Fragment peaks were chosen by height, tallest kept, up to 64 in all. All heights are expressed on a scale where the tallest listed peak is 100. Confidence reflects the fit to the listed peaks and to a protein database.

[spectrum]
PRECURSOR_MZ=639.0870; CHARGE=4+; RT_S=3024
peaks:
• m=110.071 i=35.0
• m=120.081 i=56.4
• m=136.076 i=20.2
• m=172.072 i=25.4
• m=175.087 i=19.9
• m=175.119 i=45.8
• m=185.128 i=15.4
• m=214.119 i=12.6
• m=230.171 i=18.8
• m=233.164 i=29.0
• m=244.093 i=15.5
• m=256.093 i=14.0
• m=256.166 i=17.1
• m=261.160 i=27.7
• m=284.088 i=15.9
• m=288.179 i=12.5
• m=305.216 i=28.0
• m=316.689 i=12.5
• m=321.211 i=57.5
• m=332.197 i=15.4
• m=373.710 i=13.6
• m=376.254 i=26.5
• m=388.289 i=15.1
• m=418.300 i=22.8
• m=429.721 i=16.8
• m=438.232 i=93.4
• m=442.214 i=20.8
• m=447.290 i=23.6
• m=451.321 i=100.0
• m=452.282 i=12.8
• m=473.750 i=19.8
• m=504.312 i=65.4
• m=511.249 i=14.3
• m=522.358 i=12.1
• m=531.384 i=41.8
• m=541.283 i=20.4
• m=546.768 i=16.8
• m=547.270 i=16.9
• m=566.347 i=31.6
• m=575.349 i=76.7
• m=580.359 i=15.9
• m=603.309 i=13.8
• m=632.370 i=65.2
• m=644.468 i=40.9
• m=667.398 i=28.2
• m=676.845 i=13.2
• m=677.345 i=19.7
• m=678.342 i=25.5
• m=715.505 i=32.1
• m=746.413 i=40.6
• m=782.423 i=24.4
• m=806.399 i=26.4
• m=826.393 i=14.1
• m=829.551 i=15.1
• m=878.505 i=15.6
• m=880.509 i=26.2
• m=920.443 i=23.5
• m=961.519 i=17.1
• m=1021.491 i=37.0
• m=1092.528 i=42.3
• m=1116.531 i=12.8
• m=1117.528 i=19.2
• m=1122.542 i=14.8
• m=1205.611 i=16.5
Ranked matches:
* (+304.21)-AAGAGNEAAALFLATNGAHVNH(+15.99)R | more likely than not, 75%
Neutral mass: 2552.319 Da
Explained peaks: H immonium at 110.071, F immonium at 120.081, internal GN at 172.072, y1 at 175.119, internal AL at 185.128, internal VN at 214.119, internal LF-CO at 233.164, internal NE at 244.093, internal AAL at 256.166, internal LF at 261.160, cleaved tag at 305.216, internal ALF at 332.197, b1 at 376.254, y3 at 442.214, b2 at 447.290, b3 at 504.312, y9^2 at 511.249, y4 at 541.283, y10^2 at 546.768, y10^2+i at 547.270, b4 at 575.349, y11^2 at 603.309, b5 at 632.370, y12^2 at 676.845, y12^2+i at 677.345, y5 at 678.342, b6 at 746.413, y7 at 806.399, y8 at 920.443, y9 at 1021.491, y10 at 1092.528, y11 at 1205.611

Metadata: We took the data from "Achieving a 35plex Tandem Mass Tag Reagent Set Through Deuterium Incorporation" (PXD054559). The sample was sourced from Homo sapiens. Conditions of this sample: material: cells. Digested with trypsin. The technique used to fragment the peptides was HCD.